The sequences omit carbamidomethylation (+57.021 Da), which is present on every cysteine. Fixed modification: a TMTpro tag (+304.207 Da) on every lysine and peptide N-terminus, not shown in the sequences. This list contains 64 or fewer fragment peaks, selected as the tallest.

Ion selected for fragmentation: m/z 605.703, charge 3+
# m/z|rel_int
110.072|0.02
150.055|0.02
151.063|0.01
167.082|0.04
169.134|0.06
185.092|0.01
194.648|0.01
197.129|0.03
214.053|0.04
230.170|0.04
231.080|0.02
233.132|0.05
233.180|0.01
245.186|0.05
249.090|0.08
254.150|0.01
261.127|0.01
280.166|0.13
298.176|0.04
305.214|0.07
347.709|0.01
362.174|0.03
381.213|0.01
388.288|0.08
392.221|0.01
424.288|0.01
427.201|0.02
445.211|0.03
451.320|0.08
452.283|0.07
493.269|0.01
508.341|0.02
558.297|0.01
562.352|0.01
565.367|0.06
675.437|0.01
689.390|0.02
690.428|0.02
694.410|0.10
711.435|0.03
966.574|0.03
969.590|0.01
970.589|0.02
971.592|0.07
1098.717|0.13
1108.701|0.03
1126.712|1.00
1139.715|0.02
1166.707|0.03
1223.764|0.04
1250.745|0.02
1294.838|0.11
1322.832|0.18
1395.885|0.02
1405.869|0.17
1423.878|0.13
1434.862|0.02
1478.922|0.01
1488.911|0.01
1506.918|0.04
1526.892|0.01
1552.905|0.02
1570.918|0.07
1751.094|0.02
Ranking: {"FLEKPVTM[Oxidation]LL": "99%"}
Mods: oxidation on M8
Chemical formula: C73[13C]14H145N13[15N]4O21S
Monoisotopic mass: 1814.0873 Da
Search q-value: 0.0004
Source protein: Acetyltransferase component of pyruvate dehydrogenase complex (DLAT, A0A9F5ITD0)
Organism: Python bivittatus
Order not shown by the fragments: none
Marked peaks:
| m/z | ion |
|---|---|
| 169.134 | int PV-28 |
| 197.129 | int PV |
| 231.080 | int TM[Oxidation]-18 |
| 233.132 | int M[Oxidation]L-28 |
| 245.186 | y(2) |
| 249.090 | int TM[Oxidation] |
| 261.127 | int M[Oxidation]L |
| 280.166 | int PVT-18 |
| 298.176 | int PVT |
| 305.214 | tag ion |
| 362.174 | int TM[Oxidation]L |
| 392.221 | y(3) |
| 424.288 | a(1) |
| 445.211 | int PVTM[Oxidation] |
| 452.283 | b(1) |
| 493.269 | y(4) |
| 558.297 | int PVTM[Oxidation]L |
| 562.352 | int EK |
| 565.367 | b(2) |
| 675.437 | int LEK |
| 689.390 | y(6) |
| 694.410 | b(3) |
| 1098.717 | a(4) |
| 1108.701 | b(4)-18 |
| 1126.712 | b(4) |
| 1223.764 | b(5) |
| 1250.745 | y(8) |
| 1294.838 | a(6) |
| 1322.832 | b(6) |
| 1395.885 | a(7) |
| 1405.869 | b(7)-18 |
| 1423.878 | b(7) |
| 1506.918 | b(8)-64 |
| 1552.905 | b(8)-18 |
| 1570.918 | b(8) |

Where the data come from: The sample was prepared from Python bivittatus. enzyme=trypsin. Which instrument? Q Exactive HF-X. Fragment m/z values are singly charged equivalents where a charge could be assigned, and as recorded otherwise.